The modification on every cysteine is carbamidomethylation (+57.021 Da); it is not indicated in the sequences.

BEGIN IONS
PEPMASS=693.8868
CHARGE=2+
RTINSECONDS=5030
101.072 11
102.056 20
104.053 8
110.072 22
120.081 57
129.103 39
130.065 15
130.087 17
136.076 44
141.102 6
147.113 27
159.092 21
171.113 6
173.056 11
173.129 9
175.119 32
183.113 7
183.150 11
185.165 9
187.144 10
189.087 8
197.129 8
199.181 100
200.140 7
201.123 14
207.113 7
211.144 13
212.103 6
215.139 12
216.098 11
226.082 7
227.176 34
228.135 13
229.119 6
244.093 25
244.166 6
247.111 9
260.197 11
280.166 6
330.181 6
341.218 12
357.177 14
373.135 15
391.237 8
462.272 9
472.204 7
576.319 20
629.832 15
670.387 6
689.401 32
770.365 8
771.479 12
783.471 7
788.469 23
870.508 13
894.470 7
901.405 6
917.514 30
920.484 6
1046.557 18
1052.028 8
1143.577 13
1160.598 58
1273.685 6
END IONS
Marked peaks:
  147.113 y1
  260.197 y2
  391.237 y3
  462.272 y4
  576.319 y5
  689.401 y6
  788.469 y7
  917.514 y8
  1046.557 y9
  1160.598 y10
  1273.685 y11
  227.176 b2
  341.218 b3
  129.103 y1-H2O
  130.087 y1-NH3
  1143.577 y10-NH3
  199.181 a2
  200.140 IN-CO internal
  201.123 EV-CO internal
  216.098 NE-CO internal
  226.082 NE-H2O internal
  228.135 IN internal
  229.119 EV internal
  244.093 NE internal
  357.177 INE internal
  373.135 NEE internal
  472.204 NEEV internal
  102.056 E immonium
  104.053 M immonium
Match: IINEEVLNAMLK
Posterior probability: 99%
Next best: n/a
Modified residues: none; Elemental formula: C61H107N15O19S; Precursor mass error: +0.2 ppm; Backbone bonds with an ion: 11 of 11; Source protein: Signal recognition particle subunit SRP54 (SRP54, P61011)

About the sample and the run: The sample material stems from Homo sapiens. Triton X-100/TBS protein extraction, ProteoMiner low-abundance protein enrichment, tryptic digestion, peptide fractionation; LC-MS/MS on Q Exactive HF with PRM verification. The fragments were produced by HCD.